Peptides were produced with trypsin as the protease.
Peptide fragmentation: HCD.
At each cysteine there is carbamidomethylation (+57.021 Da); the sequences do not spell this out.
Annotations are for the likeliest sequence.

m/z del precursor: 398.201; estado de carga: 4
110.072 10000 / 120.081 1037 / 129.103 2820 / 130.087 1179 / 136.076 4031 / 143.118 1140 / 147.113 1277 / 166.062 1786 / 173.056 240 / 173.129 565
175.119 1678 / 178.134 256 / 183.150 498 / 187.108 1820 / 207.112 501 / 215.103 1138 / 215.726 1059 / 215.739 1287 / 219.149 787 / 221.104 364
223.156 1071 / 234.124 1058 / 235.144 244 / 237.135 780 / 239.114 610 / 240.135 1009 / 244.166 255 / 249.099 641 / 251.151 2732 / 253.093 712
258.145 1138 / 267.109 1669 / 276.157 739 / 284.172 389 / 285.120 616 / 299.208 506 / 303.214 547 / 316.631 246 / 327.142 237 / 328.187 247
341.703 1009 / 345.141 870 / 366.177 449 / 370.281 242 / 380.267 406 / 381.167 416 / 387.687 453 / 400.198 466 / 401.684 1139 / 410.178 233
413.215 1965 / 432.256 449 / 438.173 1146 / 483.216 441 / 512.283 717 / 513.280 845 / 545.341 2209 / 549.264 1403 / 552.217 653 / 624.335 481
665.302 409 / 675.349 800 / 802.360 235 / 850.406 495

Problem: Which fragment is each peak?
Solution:
110.072 → H immonium
136.076 → Y immonium
129.103 → y1-H2O
251.151 → b2
413.215 → y3
267.109 → HE internal
147.113 → y1
130.087 → y1-NH3
438.173 → HDGQ internal
401.684 → b8++
258.145 → y2-H2O
223.156 → a2
513.280 → IYVH internal
675.349 → y5
237.135 → VH internal
276.157 → y2
512.283 → y4
253.093 → HD internal
249.099 → HE-H2O internal
239.114 → HE-CO internal
207.112 → y3++
400.198 → YVH internal
366.177 → b3
173.056 → DG internal
802.360 → b8

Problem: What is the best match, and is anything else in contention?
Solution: IHDGQHGGIYVHEK (prob. 99%)

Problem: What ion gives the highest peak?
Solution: The peak at m/z 110.072 is the ion H immonium, which here means the immonium ion of histidine.

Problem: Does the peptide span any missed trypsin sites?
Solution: No, none.